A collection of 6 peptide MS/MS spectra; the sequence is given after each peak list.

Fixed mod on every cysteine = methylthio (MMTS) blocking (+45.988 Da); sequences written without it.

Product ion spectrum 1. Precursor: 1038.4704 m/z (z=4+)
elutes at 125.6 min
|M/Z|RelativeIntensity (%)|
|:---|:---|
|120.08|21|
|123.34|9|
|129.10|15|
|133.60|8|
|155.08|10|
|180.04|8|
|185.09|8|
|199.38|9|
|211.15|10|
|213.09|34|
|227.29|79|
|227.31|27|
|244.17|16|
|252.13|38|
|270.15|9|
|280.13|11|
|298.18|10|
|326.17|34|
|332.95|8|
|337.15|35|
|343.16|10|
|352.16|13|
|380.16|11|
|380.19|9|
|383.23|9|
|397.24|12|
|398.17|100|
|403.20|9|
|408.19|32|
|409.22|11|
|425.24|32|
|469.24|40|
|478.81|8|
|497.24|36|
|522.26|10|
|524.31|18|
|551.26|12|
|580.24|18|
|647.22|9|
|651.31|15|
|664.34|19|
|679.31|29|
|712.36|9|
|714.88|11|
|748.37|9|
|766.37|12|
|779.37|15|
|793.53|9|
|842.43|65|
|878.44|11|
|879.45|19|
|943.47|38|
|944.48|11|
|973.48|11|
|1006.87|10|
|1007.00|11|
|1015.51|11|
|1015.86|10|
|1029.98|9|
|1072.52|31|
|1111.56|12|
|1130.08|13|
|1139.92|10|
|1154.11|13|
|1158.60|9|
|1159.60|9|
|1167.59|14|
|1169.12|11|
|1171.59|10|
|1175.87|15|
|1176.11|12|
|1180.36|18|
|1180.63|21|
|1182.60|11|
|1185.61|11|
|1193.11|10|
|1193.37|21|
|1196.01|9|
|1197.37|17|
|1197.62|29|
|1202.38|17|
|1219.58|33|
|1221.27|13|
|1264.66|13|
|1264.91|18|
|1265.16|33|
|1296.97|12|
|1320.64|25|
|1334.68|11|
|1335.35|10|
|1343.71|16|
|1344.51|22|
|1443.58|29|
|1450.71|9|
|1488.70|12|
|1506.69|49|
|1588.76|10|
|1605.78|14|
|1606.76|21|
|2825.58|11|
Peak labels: y2 (244.17), y8 (842.43), y9 (943.47), y10 (1072.52), y11 (1219.58), y12 (1320.64), y14 (1506.69), y15 (1605.78), y19++ (1015.51), b3 (280.13), b4 (337.15), b5 (408.19), b7 (580.24), b8 (679.31), y1-H2O (129.10), y3-NH3 (298.18), y14-H2O (1488.70), y15-NH3 (1588.76), y19-NH3++ (1007.00), b13-H2O (1171.59), a2 (155.08), a3 (252.13), a5 (380.19), a8 (651.31), internal PAT (270.15), internal PDL (326.17), internal AGDV (343.16), internal PATI (383.23), internal PGAGD (398.17), internal VPDL (425.24), internal PGAGDV (497.24), internal PDLVV (524.31), imm. F (120.08)
Candidates:
1. [-17.0265]-QAPGAGDVPATIQEEDDDDDVPDLVVGETFETPATEEAPK - very likely
Elemental formula: C177H268N42O73; Bond coverage: 14 of 39; Source protein: Nascent polypeptide-associated complex subunit beta (At1g73230, Q9CAT7); Residues the ladder does not order: Q1-P3, G6-D7, P9-V21, P22-V25, G27-E28, P33-A38, P39-K40

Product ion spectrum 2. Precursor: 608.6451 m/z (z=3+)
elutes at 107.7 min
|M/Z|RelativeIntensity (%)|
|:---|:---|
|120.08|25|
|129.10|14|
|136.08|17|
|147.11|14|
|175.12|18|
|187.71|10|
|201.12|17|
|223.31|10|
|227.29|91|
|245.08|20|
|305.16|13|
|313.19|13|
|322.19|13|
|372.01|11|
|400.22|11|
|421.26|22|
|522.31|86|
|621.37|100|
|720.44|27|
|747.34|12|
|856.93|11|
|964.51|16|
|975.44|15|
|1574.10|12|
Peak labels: y1 (175.12), y2 (322.19), y3 (421.26), y4 (522.31), y5 (621.37), y6 (720.44), y8 (964.51), b3 (313.19), b4 (400.22), b7 (747.34), b9 (975.44), y2-NH3 (305.16), internal VT (201.12), internal DE (245.08), imm. F (120.08)
Candidates:
1. LAQSMSELDEVVTVFR - near certain
Elemental formula: C79H130N20O27S; Bond coverage: 11 of 15; Residues the ladder does not order: L1-Q3, M5-E7

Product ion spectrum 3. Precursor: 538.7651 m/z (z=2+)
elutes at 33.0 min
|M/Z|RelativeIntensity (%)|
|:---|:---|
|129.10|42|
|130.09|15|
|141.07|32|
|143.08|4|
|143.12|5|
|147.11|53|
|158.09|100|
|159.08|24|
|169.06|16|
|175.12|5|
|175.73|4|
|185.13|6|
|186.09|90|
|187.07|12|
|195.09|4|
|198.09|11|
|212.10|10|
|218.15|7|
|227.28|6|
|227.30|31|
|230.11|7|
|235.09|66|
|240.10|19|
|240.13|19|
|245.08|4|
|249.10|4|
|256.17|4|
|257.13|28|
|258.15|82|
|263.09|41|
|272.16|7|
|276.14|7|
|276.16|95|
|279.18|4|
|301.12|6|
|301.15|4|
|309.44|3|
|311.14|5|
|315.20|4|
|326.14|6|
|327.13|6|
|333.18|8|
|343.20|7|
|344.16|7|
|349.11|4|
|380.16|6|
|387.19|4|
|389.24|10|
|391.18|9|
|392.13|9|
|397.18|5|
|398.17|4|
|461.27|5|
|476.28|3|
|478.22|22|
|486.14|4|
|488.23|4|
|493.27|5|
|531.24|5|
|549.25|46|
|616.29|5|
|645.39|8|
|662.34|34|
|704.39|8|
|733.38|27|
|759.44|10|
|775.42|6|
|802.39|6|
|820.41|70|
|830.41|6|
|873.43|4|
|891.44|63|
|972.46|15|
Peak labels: y1 (147.11), y2 (276.16), y3 (391.18), y4 (478.22), y5 (549.25), y6 (662.34), y7 (733.38), y8 (820.41), y9 (891.44), b2 (186.09), b3 (257.13), b4 (344.16), y1-H2O (129.10), y1-NH3 (130.09), y2-H2O (258.15), y5-H2O (531.24), y8-H2O (802.39), y9-H2O (873.43), b2-NH3 (169.06), b3-NH3 (240.10), b4-H2O (326.14), b4-NH3 (327.13), b5-H2O (397.18), b5-NH3 (398.17), a2 (158.09), internal AS-H2O (141.07), internal AA (143.08), internal AS (159.08), internal AI (185.13), internal AAS-H2O (212.10), internal AAS (230.11), internal DE (245.08), internal AIA (256.17), internal SAI (272.16), internal AASA (301.15), internal ASAI (343.20), internal IASD (387.19)
Candidates:
1. NAASAIASDEK - near certain
Elemental formula: C43H73N13O19; Bond coverage: 9 of 10; Residues the ladder does not order: N1-A2

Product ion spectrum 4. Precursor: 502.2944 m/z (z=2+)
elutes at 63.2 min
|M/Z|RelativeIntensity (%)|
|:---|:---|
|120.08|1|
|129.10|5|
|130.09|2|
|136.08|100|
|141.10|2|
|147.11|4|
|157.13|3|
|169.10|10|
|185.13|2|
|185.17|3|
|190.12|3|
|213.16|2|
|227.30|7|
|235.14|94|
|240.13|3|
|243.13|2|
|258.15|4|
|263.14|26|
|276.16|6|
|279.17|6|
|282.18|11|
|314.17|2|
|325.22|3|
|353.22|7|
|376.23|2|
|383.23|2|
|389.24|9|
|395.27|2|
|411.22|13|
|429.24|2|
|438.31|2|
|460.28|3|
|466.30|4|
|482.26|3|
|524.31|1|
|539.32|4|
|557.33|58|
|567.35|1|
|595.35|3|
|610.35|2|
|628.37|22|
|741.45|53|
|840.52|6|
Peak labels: y1 (147.11), y2 (276.16), y3 (389.24), y4 (460.28), y5 (557.33), y5++ (279.17), y6 (628.37), y7 (741.45), y8 (840.52), b2 (263.14), b3 (376.23), y1-H2O (129.10), y1-NH3 (130.09), y2-H2O (258.15), y5-H2O (539.32), y6-H2O (610.35), a2 (235.14), internal AP-CO (141.10), internal LA-CO (157.13), internal AP (169.10), internal LA (185.13), internal VL-CO (185.17), internal VL (213.16), internal APA (240.13), internal LE (243.13), internal LAP (282.18), internal ALE (314.17), internal LAPA (353.22), internal PALE (411.22), imm. Y (136.08)
Candidates:
1. YVLAPALEK - near certain
Elemental formula: C48H78N10O13; Bond coverage: 8 of 8; Residues the ladder does not order: none

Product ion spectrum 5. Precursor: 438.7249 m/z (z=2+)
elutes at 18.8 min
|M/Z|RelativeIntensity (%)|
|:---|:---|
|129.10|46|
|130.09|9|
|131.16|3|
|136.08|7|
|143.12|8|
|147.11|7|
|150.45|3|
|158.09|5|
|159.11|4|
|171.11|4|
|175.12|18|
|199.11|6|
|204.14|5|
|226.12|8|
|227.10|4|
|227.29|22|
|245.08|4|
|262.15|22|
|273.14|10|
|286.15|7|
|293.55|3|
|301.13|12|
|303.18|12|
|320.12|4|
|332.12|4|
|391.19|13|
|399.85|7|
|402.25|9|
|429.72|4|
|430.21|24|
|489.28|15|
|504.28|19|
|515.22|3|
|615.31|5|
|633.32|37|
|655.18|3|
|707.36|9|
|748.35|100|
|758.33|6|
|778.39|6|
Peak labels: y1 (175.12), y2 (262.15), y3 (391.19), y4 (504.28), y5 (633.32), y6 (748.35), y1-NH3 (158.09), b2-H2O (226.12), b2-NH3 (227.10), p-H2O++ (429.72), p-NH3++ (430.21), internal DE (245.08)
Candidates:
1. KDEIESR - near certain
Elemental formula: C35H61N11O15; Bond coverage: 6 of 6; Residues the ladder does not order: none

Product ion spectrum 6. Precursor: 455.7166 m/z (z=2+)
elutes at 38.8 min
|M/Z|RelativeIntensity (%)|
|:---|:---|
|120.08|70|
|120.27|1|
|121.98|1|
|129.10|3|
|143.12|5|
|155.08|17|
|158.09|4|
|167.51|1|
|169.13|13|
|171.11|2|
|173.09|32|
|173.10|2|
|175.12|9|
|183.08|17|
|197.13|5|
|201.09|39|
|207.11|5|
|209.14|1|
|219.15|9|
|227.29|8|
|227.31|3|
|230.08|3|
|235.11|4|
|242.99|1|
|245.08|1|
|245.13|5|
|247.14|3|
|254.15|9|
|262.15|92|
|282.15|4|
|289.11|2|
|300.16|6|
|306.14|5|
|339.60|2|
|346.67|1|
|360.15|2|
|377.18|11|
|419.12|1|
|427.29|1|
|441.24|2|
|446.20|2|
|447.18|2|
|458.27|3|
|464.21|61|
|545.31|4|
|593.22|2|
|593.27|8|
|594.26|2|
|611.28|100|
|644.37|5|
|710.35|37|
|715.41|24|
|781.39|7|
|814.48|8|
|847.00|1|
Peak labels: y1 (175.12), y2 (262.15), y3 (377.18), y4 (464.21), y5 (611.28), y5++ (306.14), y6 (710.35), y7 (781.39), b2 (201.09), b3 (300.16), y1-NH3 (158.09), y2-NH3 (245.13), y3-NH3 (360.15), y4-H2O (446.20), y4-NH3 (447.18), y5-H2O (593.27), y5-NH3 (594.26), y6-H2O++ (346.67), b2-H2O (183.08), b3-H2O (282.15), a2 (173.09), internal AV-CO (143.12), internal AV (171.11), internal FS-CO (207.11), internal VF-CO (219.15), internal FS (235.11), internal VF (247.14), imm. F (120.08)
Candidates:
1. EAVFSDSR - near certain
Elemental formula: C38H59N11O15; Bond coverage: 7 of 7; Residues the ladder does not order: none

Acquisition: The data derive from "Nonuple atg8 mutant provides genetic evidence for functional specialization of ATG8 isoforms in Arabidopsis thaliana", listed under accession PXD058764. This sample is of Arabidopsis thaliana origin. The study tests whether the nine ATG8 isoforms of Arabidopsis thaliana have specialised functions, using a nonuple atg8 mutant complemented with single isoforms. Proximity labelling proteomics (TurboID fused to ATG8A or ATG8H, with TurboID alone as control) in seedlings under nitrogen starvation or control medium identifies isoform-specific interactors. Seedlings in ½ MS or nitrogen-free ½ MS overnight, 50 µM biotin 1 h; streptavidin pull-down, on-bead trypsin digestion; nanoLC C18 120 min gradient, Orbitrap Exploris 480 DDA with FAIMS (CV −45/−60/−75 V). Sample conditions: strain: Col-0; material: seedlings, 7-day-old; extract: streptavidin pull-down of biotinylated proteins, on-bead trypsin digest. The peptides result from digestion with trypsin. The measurements used Orbitrap Exploris 480 as the mass spectrometer and HCD for fragmentation.